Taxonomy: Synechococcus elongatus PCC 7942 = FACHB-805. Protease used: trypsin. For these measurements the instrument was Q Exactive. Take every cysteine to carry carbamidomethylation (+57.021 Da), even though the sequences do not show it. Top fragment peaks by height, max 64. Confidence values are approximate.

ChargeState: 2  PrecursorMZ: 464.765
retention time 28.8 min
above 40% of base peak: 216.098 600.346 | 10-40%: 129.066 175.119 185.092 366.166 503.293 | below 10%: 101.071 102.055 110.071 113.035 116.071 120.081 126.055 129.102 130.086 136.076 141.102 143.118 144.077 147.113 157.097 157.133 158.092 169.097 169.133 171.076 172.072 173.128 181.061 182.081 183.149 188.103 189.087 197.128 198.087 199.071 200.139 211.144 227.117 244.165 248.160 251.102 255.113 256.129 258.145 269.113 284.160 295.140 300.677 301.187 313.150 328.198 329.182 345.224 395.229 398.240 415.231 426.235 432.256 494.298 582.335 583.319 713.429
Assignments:
  175.119 y1
  432.256 y4
  503.293 y5
  600.346 y6
  300.677 y6²⁺
  713.429 y7
  216.098 b2
  329.182 b3
  426.235 b4
  158.092 y1-NH3
  415.231 y4-NH3
  582.335 y6-H2O
  583.319 y6-NH3
  198.087 b2-H2O
  199.071 b2-NH3
  101.071 a1
  188.103 a2
  301.187 a3
  398.240 a4
  141.102 internal PA-CO
  169.097 internal PA
  183.149 internal LP-CO
  211.144 internal LP
  258.145 internal LSG
Candidates, best first: {"QSLPALSGR": "fairly confident"}
Mods: none
Matched intensity: 61%
Cleavages seen: 5 of 8
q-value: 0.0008
Neutral mass: 927.515 Da
Stretches of unproven order: Q1-S2, L6-G8